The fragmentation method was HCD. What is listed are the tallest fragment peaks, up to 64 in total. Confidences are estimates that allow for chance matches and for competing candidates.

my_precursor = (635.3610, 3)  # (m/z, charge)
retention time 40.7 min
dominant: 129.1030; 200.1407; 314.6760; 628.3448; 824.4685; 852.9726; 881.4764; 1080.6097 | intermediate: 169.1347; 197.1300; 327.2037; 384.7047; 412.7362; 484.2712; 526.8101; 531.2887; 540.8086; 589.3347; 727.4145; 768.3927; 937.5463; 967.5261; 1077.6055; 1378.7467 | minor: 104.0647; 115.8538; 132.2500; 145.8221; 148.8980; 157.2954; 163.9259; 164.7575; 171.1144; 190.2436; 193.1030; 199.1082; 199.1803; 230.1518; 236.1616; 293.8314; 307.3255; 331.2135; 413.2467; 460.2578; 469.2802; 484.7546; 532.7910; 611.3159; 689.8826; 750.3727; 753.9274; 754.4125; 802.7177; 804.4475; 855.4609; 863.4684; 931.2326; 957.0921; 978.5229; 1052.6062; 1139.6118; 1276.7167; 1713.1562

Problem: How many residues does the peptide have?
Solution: 19 residues in total.

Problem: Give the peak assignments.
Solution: 331.2135 (y3 +GVR); 460.2578 (y4 +E); 531.2887 (y5 +A); 628.3448 (y6 +P); 314.6760 (y6^2); 727.4145 (y7 +V); 824.4685 (y8 +P); 412.7362 (y8^2); 937.5463 (y9 +L); 469.2802 (y9^2); 1139.6118 (y11 +SD); 1378.7467 (y14 +PAA); 689.8826 (y14^2); 753.9274 (y15^2 +K); 804.4475 (y16^2 +T); 852.9726 (y17^2 +P); 200.1407 (b2 +AK); 967.5261 (b10); 484.2712 (b10^2); 1080.6097 (b11 +L); 540.8086 (b11^2); 589.3347 (b12^2 +P); 611.3159 (y6-NH3); 169.1347 (internal PV-CO); 171.1144 (internal PT-CO); 197.1300 (internal PV); 199.1082 (internal PT); 230.1518 (internal TK); 327.2037 (internal KPT)

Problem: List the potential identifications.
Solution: AKPTKPAASDLPVPAEGVR
Assignment confidence: 0.99
Lower-ranked matches: none

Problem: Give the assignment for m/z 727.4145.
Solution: The signal at m/z 727.4145 is annotated y7: the last 7 residues (VPAEGVR), charge 1+.

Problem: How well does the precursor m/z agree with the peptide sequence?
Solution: Using the theoretical m/z of 635.3582, one obtains an error of +4.4 ppm.

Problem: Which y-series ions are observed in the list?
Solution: y3, y4, y5, y6, y7, y8, y9, y11, y14, y15, y16 and y17.